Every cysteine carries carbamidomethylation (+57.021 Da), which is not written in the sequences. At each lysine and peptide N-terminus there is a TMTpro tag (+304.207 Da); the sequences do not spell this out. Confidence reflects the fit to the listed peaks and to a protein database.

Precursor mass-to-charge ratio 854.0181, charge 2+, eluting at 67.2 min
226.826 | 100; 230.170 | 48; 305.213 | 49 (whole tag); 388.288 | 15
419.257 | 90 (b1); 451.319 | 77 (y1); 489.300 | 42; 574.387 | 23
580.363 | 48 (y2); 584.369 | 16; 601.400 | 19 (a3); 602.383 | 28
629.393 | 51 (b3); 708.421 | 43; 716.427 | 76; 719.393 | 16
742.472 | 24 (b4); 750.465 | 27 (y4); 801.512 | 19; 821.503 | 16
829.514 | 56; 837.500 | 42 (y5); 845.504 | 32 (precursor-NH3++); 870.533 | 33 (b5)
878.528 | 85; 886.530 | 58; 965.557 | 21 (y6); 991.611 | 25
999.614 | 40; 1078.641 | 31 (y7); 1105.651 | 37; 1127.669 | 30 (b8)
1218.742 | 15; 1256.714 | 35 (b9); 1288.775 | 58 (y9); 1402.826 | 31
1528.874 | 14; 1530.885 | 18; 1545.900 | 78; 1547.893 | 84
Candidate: NPILQSGLEK
Reliability: very high
Chemical formula: C64[13C]14H133N15[15N]4O22; Theoretical neutral mass: 1706.0224 Da; Cleavages seen: 7 of 9; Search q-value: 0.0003; Protein: RDD domain-containing protein (Bd1242, Q6MNK7); Measured neutral mass: 1706.022 Da; Order taken from the database: P2-I3, G7-L8
Apparently also in the isolation window: PSINIGIQEK, charge 2, m/z 854.02; its peaks: b2 489.300, b3 602.383, y3 708.421, b4 716.427, y4 821.503, b5 829.514, y5 878.528, b6 886.530, y6 991.611, b7 999.614, y7 1105.651, y8 1218.742

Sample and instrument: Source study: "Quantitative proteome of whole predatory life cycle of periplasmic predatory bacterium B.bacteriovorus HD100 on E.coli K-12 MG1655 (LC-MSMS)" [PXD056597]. The material is from Bdellovibrio bacteriovorus HD100. Sample details: strain: HD100 and K-12 MG1655; material: cell pellet; genotype: wild type; medium: Ca/HEPES buffer. Protease: trypsin. Spectrometer: Orbitrap Fusion Lumos.